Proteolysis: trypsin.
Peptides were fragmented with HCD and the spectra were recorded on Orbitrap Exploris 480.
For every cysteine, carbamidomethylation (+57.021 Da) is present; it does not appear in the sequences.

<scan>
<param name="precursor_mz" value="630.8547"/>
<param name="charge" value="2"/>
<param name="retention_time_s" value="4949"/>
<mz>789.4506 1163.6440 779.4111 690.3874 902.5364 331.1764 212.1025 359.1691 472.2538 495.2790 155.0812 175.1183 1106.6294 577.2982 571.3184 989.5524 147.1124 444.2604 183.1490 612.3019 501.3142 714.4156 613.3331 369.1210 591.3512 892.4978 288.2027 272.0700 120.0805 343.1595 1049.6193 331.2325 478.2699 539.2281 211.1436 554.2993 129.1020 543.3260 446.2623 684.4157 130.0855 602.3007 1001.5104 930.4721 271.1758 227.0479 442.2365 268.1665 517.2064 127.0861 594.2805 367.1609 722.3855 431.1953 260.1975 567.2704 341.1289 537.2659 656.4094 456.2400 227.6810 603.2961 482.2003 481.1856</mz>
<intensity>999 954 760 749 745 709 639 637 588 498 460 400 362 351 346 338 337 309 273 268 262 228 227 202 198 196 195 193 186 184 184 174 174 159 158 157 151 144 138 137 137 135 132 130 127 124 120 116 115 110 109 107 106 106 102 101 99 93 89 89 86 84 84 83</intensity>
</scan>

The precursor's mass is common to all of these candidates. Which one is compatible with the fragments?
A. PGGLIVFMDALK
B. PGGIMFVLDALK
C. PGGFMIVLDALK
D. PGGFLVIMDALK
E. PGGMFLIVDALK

D, peptide PGGFLVIMDALK. Count the b and y ions that match: 13 for A, 12 for B, 14 for C, 19 for D and 12 for E.

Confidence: 0.99
Ion assignments: 120.0805 imm. F; 127.0861 a(2); 129.1020 y(1)-H2O; 130.0855 y(1)-NH3; 147.1124 y(1); 155.0812 b(2); 212.1025 b(3); 260.1975 y(2); 331.1764 a(4); 331.2325 y(3); 359.1691 b(4); 431.1953 int. IMDA; 444.2604 a(5); 446.2623 y(4); 472.2538 b(5); 543.3260 a(6); 571.3184 b(6); 577.2982 y(5); 656.4094 a(7); 684.4157 b(7); 690.3874 y(6); 789.4506 y(7); 902.5364 y(8); 930.4721 b(9); 1001.5104 b(10); 1049.6193 y(9); 1106.6294 y(10); 1163.6440 y(11)